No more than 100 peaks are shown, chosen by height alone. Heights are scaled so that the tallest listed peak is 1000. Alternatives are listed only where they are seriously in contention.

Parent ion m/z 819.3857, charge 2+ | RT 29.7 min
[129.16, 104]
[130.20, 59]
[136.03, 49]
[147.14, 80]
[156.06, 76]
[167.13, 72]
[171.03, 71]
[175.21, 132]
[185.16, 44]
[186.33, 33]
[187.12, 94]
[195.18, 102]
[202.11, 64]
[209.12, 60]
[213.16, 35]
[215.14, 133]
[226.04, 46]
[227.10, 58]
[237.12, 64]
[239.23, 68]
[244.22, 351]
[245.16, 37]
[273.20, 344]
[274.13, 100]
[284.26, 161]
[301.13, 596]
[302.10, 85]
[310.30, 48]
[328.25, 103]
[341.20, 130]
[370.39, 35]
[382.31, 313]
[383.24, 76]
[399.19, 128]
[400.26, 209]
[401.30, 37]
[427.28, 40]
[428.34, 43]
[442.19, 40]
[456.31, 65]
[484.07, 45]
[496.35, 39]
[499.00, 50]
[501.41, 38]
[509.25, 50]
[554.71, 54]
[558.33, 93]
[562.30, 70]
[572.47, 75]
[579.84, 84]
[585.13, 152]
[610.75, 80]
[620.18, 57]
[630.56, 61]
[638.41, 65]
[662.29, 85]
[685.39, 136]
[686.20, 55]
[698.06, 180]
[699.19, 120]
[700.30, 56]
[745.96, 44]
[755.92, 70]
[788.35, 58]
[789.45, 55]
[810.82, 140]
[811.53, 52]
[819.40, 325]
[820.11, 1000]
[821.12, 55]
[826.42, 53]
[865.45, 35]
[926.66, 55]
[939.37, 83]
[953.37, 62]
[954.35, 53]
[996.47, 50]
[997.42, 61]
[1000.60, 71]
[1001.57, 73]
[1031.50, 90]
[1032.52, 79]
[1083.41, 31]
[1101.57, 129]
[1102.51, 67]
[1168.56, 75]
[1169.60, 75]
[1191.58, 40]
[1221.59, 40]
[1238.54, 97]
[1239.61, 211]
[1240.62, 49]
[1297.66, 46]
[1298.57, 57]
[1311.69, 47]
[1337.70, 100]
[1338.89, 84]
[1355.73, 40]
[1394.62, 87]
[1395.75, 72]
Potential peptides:
1. HYVHTGMIGWDGHK - 99%
Molecular formula: C74H104N22O19S
Share of listed intensity explained: 31%
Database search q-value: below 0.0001
Observed mass: 1636.757 Da
Order not fixed by the main ion series: H1-Y2, G6-M7
Marked peaks:
y_1 147.14
y_2 284.26
y_3 341.20
y_4 456.31
y_9 1000.60
y_10 1101.57
y_11 1238.54
y_12 1337.70
b_2 301.13
b_3 400.26
b_5 638.41
b_7 826.42
b_8 939.37
b_9 996.47
b_11 1297.66
y_1-H2O 129.16
y_10-H2O 1083.41
y_11-NH3 1221.59
b_3-H2O 382.31
a_2 273.20
a_4 509.25
imm(Y) 136.03
b_3 13C 401.30
y_10 13C 1102.51
y_12 13C 1338.89

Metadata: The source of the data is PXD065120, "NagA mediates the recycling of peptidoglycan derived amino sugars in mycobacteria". Sample origin: Mycolicibacterium smegmatis. The sample: material: whole cells; medium: Middlebrook 7H9; time: mid-exponential phase (OD600 0.8); genotype: wild type. Proteins were digested with trypsin. Acquired on Orbitrap Fusion. Fragments were measured at unit resolution, so match them within 0.5 m/z.